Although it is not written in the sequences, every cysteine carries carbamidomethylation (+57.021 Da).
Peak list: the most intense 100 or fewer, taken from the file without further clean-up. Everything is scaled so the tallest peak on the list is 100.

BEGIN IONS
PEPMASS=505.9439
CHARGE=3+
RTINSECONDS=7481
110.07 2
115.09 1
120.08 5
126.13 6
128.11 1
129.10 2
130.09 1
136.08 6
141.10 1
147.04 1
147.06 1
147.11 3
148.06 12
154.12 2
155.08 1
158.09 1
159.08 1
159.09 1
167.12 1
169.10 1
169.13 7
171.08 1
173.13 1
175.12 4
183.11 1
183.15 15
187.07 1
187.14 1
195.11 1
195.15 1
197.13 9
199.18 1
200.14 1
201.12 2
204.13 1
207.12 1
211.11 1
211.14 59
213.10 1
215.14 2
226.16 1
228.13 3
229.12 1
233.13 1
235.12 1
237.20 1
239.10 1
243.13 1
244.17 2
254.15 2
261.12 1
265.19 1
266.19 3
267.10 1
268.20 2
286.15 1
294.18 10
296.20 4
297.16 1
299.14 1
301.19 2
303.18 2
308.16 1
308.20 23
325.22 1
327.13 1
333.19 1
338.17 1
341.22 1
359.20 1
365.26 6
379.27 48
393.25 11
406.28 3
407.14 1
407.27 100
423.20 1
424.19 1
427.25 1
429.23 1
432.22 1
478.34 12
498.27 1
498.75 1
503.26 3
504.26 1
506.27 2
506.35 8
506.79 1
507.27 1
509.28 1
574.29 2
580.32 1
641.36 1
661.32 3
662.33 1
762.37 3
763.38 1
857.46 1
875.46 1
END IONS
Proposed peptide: LNLNSVLTSAAEQR
P(correct): 90%
Could also be: nothing close
PTMs: none
Monoisotopic mass: 1514.8053 Da
Intensity explained: 7%
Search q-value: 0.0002
Source protein: Transmembrane GTPase fzo-1 (fzo-1, Q23424)
Measured neutral mass: 1514.810 Da
Fragment assignments:
ion	m/z
y1-NH3	158.09
y1	175.12
a2	200.14
b2-NH3	211.11
b2	228.13
y2-NH3	286.15
y2	303.18
b3	341.22
y8-H2O++	429.23
y3	432.22
y4	503.26
y4 iso1	504.26
y5	574.29
b6	641.36
y6	661.32
y7	762.37
y7 iso1	763.38
y8-H2O	857.46
y8	875.46

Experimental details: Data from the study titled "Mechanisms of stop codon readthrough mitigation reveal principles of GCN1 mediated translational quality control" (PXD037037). The study's record names Caenorhabditis elegans and Homo sapiens. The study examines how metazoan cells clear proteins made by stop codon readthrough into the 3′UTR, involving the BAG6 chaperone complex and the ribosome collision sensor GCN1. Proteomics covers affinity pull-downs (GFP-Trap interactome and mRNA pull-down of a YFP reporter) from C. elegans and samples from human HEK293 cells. Peptides were produced with trypsin as the protease. MS2 spectra: HCD, acquired on Q Exactive HF.